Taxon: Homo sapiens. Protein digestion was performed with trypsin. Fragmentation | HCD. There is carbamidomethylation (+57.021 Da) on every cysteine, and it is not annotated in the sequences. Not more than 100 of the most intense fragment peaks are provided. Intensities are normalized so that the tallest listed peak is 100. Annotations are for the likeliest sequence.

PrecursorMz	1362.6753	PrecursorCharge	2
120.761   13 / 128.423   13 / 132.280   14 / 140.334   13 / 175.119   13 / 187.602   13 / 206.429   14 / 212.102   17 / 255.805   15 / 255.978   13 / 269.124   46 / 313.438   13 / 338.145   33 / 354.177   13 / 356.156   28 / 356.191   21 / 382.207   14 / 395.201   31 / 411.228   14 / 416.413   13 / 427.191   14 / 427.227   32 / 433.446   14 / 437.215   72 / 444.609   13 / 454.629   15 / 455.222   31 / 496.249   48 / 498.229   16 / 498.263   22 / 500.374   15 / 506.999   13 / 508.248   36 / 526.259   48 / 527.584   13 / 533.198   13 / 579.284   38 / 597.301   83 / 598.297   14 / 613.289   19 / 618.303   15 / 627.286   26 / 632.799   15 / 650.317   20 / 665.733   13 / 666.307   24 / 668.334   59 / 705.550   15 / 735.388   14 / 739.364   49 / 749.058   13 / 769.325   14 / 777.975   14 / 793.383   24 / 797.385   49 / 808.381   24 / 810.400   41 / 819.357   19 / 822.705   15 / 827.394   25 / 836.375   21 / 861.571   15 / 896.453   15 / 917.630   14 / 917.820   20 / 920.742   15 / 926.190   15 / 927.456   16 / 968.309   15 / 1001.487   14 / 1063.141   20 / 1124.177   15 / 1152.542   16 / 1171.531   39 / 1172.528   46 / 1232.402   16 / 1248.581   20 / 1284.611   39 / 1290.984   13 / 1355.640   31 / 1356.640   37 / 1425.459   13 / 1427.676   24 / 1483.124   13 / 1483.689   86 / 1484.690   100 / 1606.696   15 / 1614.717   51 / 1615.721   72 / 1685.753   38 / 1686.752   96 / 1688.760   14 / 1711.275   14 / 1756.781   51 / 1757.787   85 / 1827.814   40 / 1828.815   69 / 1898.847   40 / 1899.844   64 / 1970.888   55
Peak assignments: 175.119 -> y1 | 395.201 -> y3 | 496.249 -> y4 | 627.286 -> y5 | 797.385 -> y7 | 896.453 -> y8 | 1171.531 -> y11 | 1284.611 -> y12 | 498.229 -> b7 | 212.102 -> b3-H2O | 666.307 -> b9-H2O | 808.381 -> b11-H2O | 1172.528 -> y11 iso1
Plausible peptides:
- SAAPGGGSVAAAAAAMGAALGSMVGLMTYGR	60%
- another sequence or form	40%
Neutral mass: 2723.336 Da